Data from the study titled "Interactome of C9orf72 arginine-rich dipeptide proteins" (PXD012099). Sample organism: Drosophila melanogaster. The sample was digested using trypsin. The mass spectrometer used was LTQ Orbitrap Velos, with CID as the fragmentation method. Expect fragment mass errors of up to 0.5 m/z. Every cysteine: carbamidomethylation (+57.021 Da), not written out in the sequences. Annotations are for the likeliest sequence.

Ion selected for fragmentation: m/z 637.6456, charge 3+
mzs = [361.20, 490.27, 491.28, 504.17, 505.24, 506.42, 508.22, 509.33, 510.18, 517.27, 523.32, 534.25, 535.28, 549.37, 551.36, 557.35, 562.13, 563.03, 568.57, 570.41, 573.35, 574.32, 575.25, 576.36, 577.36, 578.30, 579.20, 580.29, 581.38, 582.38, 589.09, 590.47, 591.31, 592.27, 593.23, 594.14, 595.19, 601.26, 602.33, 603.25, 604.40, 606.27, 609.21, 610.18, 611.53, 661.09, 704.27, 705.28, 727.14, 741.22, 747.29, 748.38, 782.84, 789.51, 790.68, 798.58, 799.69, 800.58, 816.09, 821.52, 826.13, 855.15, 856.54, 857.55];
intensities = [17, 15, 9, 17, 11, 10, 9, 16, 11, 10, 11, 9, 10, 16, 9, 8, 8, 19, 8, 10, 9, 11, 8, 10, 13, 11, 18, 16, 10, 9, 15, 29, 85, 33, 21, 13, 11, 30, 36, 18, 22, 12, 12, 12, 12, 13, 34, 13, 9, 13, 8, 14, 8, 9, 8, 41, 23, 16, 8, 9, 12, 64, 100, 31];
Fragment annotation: 361.20 -> y2, 490.27 -> y3, 563.03 -> y8 2+, 591.31 -> y4, 592.27 -> y4 isotope, 604.40 -> b10 2+, 661.09 -> b11 2+, 704.27 -> y5, 705.28 -> y5 isotope, 798.58 -> y12 2+, 855.15 -> y13 2+
First choice: SDLDDQLKEYITEWR (90%)
Modifications: none
Formula: C84H127N21O30
Explained intensity: 31%
Precursor neutral mass: 1909.915 Da